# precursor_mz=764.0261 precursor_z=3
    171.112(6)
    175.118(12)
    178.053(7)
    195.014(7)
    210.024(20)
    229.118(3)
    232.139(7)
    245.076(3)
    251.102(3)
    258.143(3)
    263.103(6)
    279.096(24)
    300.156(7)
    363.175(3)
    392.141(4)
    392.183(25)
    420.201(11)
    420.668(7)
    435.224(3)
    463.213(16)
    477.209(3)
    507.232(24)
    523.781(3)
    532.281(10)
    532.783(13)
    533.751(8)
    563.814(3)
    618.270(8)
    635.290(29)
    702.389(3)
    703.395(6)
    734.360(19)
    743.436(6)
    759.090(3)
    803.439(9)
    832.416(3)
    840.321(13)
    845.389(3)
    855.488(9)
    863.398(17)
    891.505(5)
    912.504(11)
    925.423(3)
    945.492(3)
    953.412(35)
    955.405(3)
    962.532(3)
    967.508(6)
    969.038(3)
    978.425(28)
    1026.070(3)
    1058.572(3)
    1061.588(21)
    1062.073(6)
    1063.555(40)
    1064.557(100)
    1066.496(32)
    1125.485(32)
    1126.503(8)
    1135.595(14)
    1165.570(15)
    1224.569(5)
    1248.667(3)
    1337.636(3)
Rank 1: LC(+57.02)DEHNALLVFDEVQSGMGR
Chance of being right: 99%
Competing matches: nothing close
Mods: carbamidomethylation on C2 | Matched intensity: 44% | Cleavages seen: 13 of 19 | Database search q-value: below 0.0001 | Source protein: Succinylornithine transaminase/acetylornithine aminotransferase (aruC, O30508) | Protein positions: 215-234 | Organism: Pseudomonas aeruginosa | Precursor neutral mass: 2289.056 Da | Residues whose order the peaks leave open: L1-A7
Matched peaks: 175.118 y1+; 229.118 EV internal; 232.139 y2+; 245.076 DE internal; 263.103 FD internal; 363.175 y3+; 392.141 FDE internal; 420.201 y4+; 420.668 b7++; 477.209 b8++; 507.232 y5+; 533.751 b9++; 618.270 y6-NH3+; 635.290 y6+; 734.360 y7+; 840.321 b7+; 845.389 y8-H2O+; 863.398 y8+; 953.412 b8+; 978.425 y9+; 1066.496 b9+; 1125.485 y10+; 1165.570 b10+; 1224.569 y11+; 1337.636 y12+

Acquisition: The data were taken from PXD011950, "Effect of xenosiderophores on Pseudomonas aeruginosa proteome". Species of origin: Pseudomonas aeruginosa PAO1. Experimental condition: strain: PAO1; material: cell lysate; medium: iron-starvation medium. Cleaved with trypsin. The measurements were made on Q Exactive.